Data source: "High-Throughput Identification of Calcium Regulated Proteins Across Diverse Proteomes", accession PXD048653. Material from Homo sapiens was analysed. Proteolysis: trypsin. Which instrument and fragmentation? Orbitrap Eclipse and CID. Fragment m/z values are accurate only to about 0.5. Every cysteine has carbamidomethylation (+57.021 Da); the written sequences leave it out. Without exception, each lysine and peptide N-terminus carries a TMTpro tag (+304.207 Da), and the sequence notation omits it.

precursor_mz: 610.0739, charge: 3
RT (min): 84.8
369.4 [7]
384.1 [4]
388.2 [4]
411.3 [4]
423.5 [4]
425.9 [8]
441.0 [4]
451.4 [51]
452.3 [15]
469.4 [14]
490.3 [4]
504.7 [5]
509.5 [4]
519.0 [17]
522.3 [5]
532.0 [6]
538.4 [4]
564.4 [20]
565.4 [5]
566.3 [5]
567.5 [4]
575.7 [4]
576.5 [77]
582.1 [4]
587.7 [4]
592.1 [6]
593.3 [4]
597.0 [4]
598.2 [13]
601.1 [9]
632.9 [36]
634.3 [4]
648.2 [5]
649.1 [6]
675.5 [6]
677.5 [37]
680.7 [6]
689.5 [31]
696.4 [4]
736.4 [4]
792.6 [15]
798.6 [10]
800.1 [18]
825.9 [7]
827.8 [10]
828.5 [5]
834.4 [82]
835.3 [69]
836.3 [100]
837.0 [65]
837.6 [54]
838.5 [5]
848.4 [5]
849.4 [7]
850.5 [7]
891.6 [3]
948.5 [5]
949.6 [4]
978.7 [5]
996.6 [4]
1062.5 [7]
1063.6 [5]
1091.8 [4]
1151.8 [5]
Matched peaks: 451.4 y1 +K | 564.4 y2 +I | 677.5 y3 +L | 792.6 y4 +D | 891.6 y5 +V | 978.7 y6 +S | 1091.8 y7 +L | 425.9 b2++ +KL | 469.4 b3++ +S | 519.0 b4++ +V | 1151.8 b5 +D | 576.5 b5++ | 632.9 b6++ +L | 689.5 b7++ +I | 452.3 y1 isotope | 565.4 y2 isotope
Possible identities: {"KLSVDLIK": "firm, 99%"}
Modified residues: only the fixed ones
Molecular formula: C66[13C]21H153N13[15N]6O21
Calculated mass: 1827.2015 Da
Precursor mass error: -0.9 ppm
Bond coverage: 7 of 7
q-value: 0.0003
Precursor neutral mass: 1827.200 Da
Order not fixed by the main ion series: none